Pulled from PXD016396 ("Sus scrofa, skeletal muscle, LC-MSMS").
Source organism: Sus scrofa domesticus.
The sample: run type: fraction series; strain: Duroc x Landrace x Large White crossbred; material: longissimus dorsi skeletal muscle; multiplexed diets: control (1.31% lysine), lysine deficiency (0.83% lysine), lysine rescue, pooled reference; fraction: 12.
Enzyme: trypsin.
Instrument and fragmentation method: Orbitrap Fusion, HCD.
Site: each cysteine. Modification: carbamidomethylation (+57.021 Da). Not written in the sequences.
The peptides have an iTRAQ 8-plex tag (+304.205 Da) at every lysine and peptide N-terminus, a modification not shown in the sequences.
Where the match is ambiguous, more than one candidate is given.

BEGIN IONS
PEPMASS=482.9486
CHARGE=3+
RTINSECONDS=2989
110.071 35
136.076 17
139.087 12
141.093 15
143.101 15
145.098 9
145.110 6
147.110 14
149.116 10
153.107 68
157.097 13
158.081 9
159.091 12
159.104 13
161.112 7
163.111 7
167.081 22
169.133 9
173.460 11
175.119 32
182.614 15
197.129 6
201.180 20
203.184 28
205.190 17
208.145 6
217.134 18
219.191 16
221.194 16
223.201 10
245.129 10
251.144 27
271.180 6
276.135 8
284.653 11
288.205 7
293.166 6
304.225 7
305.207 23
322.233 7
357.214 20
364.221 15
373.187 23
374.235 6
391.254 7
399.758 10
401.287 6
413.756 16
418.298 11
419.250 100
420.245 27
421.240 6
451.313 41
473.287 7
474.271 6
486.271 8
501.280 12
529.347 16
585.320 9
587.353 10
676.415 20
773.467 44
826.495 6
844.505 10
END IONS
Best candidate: NPSAPFQIIR
Probability: 99%
PTMs: only the fixed ones; Molecular formula: C59[13C]7H107N18[15N]O17; Theoretical neutral mass: 1445.8298 Da; Precursor error: -4.0 ppm; Explained intensity: 17%; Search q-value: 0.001; Order not fixed by the main ion series: N1-S3
Fragment ions: 773.467 y6, 175.119 y1, 373.187 int(PFQ), 676.415 y5, 529.347 y4, 844.505 y7, 486.271 int(PFQI), 288.205 y2, 401.287 y3, 271.180 y2-NH3